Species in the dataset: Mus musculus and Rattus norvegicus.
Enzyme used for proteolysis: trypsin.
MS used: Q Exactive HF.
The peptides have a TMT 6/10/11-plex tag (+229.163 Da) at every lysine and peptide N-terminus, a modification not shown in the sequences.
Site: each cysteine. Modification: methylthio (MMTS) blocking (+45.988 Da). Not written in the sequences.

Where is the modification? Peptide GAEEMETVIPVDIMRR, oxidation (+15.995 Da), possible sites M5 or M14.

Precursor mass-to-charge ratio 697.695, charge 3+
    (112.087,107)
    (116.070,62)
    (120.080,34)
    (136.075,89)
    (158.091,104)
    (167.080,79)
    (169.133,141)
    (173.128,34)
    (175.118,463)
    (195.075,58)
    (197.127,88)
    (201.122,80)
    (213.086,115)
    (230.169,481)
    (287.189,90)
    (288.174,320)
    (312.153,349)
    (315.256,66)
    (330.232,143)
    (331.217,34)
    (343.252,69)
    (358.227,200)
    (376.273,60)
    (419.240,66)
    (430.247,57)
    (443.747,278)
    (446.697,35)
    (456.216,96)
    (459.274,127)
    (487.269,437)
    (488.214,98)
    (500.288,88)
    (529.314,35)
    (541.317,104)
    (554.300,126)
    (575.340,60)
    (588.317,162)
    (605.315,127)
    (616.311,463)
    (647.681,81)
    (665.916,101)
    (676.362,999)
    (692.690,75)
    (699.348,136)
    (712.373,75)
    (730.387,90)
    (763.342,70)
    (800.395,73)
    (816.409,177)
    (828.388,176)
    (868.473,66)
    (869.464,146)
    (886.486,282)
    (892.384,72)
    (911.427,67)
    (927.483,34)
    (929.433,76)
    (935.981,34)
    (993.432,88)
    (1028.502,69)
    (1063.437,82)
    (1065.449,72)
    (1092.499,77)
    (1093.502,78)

y4(2+) at 288.174, y7(2+) at 443.747 and y7 at 886.486: consistent with M5, not with M14. Localized to M5: GAEEM[Oxidation]ETVIPVDIMRR.

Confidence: 99%
Annotated peaks: 112.087 is Imm-R-NH3, 158.091 is y1-NH3, 169.133 is int(PV-CO), 173.128 is int(TV-CO), 175.118 is y1, 197.127 is int(PV), 201.122 is int(TV), 230.169 is whole tag, 287.189 is b1, 288.174 is y4(2+), 312.153 is int(PVD), 330.232 is a2, 331.217 is y2, 358.227 is b2, 443.747 is y7(2+), 459.274 is a3, 487.269 is b3, 500.288 is y8(2+), 575.340 is y4, 588.317 is a4, 616.311 is b4, 676.362 is precursor-CH4SO(3+), 699.348 is b5-CH4SO, 712.373 is int(PVDIMR), 763.342 is b5, 828.388 is b6-CH4SO, 868.473 is y7-H2O, 869.464 is y7-NH3, 886.486 is y7, 892.384 is b6, 929.433 is b7-CH4SO, 993.432 is b7, 1028.502 is b8-CH4SO, 1092.499 is b8, 1093.502 is b8 M+1